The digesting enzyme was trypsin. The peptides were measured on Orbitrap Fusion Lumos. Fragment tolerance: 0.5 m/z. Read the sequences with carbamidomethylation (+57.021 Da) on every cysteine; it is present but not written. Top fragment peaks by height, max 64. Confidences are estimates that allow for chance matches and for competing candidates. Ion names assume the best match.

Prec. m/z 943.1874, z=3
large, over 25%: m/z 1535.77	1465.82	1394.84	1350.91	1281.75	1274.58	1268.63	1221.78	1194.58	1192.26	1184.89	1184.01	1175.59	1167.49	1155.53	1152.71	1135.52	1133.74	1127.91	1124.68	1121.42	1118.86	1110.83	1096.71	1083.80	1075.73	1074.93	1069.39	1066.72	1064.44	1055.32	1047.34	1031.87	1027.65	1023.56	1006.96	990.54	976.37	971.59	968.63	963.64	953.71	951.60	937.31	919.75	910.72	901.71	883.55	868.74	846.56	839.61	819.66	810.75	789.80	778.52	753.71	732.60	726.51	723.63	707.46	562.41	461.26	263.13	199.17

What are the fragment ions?
263.13 (y2), 461.26 (y4), 562.41 (y5), 726.51 (b6), 819.66 (b15^2), 839.61 (b7), 919.75 (b17^2), 937.31 (p-H2O^3), 953.71 (b8), 976.37 (b18^2), 990.54 (y9), 1133.74 (b21^2), 1194.58 (b10), 1281.75 (b11), 1394.84 (b12), 1465.82 (b13)

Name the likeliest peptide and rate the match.
IKELNQINKLSIAGDVTLESVTPTMI, probability 0.99

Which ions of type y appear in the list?
y2, y4, y5 and y9.

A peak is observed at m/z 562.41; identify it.
m/z 562.41, ion y5, the last 5 residues (TPTMI), charge 1+.